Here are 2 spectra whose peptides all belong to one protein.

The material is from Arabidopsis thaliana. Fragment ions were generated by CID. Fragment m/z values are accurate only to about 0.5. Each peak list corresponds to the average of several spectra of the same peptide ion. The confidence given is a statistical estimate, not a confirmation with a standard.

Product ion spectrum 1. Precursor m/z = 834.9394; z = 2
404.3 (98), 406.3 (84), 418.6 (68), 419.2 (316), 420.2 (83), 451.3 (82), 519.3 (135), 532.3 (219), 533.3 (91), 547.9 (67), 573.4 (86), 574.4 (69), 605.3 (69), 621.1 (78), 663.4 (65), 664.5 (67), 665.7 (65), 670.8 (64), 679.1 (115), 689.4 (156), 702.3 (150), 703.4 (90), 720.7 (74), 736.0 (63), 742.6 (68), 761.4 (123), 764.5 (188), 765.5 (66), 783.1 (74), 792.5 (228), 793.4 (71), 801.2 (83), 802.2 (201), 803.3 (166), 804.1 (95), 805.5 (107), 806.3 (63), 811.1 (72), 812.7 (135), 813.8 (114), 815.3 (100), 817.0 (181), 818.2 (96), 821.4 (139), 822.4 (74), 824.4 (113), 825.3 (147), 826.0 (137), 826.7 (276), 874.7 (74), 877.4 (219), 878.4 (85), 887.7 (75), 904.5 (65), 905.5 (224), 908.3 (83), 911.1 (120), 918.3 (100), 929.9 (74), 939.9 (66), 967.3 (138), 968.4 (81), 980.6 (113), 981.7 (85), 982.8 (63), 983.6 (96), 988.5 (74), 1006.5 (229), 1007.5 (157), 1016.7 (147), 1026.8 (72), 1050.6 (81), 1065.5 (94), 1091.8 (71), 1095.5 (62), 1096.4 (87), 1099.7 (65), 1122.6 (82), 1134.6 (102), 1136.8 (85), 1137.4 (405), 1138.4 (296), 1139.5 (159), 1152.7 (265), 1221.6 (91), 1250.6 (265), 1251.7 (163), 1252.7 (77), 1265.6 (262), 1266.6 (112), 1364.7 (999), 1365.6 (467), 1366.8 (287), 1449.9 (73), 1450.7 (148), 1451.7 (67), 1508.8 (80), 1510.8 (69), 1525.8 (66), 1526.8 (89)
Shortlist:
- (+304.21)-NIMEITQMTGAR | high
Annotation: 404.3 -> y4, 419.2 -> b1, 420.2 -> b1 iso1, 532.3 -> b2, 533.3 -> b2 iso1, 663.4 -> b3, 764.5 -> y7 or a4, 792.5 -> b4, 793.4 -> b4 iso1, 877.4 -> y8, 878.4 -> y8 iso1, 905.5 -> b5, 1006.5 -> b6 or y9, 1134.6 -> b7, 1137.4 -> y10, 1138.4 -> y10 iso1, 1250.6 -> y11, 1251.7 -> y11 iso1, 1265.6 -> b8, 1266.6 -> b8 iso1

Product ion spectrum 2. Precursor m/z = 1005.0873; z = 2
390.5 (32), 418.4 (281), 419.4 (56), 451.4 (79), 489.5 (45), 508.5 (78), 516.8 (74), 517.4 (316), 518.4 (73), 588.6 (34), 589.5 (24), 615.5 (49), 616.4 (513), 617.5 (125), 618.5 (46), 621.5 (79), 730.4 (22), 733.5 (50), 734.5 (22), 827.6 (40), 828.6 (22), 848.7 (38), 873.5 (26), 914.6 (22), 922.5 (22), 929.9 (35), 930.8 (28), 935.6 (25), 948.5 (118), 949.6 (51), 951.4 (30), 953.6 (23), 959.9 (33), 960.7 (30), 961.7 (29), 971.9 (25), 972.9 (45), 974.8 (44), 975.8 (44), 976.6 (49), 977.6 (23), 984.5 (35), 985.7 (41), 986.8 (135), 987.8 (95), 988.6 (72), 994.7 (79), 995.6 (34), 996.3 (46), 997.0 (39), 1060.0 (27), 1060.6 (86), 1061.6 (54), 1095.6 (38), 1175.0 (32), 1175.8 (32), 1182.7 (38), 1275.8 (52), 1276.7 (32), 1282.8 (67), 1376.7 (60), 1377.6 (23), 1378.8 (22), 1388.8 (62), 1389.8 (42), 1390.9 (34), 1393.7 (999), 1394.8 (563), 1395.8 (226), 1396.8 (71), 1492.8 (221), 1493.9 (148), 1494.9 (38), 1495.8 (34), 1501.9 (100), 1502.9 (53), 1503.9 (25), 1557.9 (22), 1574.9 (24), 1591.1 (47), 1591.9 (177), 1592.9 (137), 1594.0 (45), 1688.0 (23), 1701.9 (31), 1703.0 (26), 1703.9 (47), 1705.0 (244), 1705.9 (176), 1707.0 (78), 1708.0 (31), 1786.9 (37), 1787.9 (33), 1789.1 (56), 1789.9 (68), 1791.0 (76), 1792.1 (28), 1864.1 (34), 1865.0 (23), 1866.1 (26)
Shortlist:
- (+304.21)-LVVPNSSC(+57.02)GGIIGK(+304.21) | high
Annotation: 418.4 -> b1, 419.4 -> b1 iso1, 451.4 -> y1, 489.5 -> a2, 508.5 -> y2, 517.4 -> b2, 518.4 -> b2 iso1, 588.6 -> a3, 616.4 -> b3, 617.5 -> b3 iso1, 621.5 -> y3, 734.5 -> y4, 827.6 -> b5, 828.6 -> b5 iso1, 848.7 -> y6, 914.6 -> b6, 1095.6 -> y8, 1182.7 -> y9, 1275.8 -> b10, 1276.7 -> b10 iso1, 1388.8 -> b11, 1389.8 -> b11 iso1, 1393.7 -> y11, 1394.8 -> y11 iso1, 1492.8 -> y12, 1493.9 -> y12 iso1, 1501.9 -> b12, 1502.9 -> b12 iso1, 1574.9 -> y13-NH3, 1591.9 -> y13, 1592.9 -> y13 iso1

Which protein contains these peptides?
Protein BTR1 (BTR1, Q9LZ82).

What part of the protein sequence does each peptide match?
LVVPNSSCGGIIGK (125-138), NIMEITQMTGAR (255-266).

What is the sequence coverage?
Coverage by residue: 26 of 313 (8%).